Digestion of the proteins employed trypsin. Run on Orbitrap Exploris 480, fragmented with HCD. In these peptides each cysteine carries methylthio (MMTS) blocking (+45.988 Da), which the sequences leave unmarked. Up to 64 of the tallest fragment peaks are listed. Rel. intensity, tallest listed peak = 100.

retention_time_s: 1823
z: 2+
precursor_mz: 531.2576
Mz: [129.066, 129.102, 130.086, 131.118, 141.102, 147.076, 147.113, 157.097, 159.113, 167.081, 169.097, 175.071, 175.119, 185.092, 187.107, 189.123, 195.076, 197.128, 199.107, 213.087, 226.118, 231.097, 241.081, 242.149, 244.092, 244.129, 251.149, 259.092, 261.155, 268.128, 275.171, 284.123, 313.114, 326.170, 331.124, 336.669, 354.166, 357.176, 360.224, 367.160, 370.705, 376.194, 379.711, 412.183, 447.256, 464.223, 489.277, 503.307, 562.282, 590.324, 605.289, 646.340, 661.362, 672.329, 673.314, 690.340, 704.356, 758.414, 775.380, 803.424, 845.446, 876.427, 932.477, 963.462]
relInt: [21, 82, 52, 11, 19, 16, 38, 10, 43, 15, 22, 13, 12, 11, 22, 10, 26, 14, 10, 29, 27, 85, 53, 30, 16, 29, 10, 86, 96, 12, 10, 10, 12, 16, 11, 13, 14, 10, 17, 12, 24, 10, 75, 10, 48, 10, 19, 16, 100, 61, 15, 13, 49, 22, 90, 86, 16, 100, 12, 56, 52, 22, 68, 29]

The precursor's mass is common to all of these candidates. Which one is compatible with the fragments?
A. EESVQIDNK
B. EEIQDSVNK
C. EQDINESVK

The answer is EEIQDSVNK, option B.

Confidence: 0.99
Identified fragments:
129.102 → y1-H2O
130.086 → y1-NH3
147.113 → y1
159.113 → SV-CO internal
169.097 → SV-H2O internal
187.107 → SV internal
231.097 → a2
241.081 → b2-H2O
242.149 → IQ internal
244.092 → QD internal
244.129 → y2-NH3
259.092 → b2
261.155 → y2
313.114 → QDS-H2O internal
331.124 → QDS internal
336.669 → y6-H2O++
354.166 → b3-H2O
357.176 → IQD internal
360.224 → y3
447.256 → y4
562.282 → y5
672.329 → y6-H2O
673.314 → y6-NH3
690.340 → y6
803.424 → y7